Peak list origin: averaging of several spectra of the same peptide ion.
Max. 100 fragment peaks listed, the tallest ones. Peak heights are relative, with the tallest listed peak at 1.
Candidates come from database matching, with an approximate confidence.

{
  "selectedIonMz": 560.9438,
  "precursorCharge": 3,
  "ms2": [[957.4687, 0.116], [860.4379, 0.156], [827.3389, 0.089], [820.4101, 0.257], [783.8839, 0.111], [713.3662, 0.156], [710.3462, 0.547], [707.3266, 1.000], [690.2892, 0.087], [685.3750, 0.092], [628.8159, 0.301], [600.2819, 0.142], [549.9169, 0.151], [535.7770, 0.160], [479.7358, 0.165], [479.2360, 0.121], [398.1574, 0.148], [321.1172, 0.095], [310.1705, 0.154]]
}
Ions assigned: 310.1705 (y2); 707.3266 (y6); 820.4101 (y7); 957.4687 (y8); 479.2360 (y8^2); 535.7770 (y9^2); 710.3462 (y11^2); 783.8839 (y12^2); 398.1574 (internal-PGQD); 600.2819 (internal-YWLH)
Sequences that fit:
1. NFYWLHLPGQDYK [secure, 99%]
Formula: C82H109N19O20 | Explained intensity: 68% | Backbone bonds with an ion: 7 of 12

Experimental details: The sample was obtained from Zea mays. The peptide ions were fragmented by CID.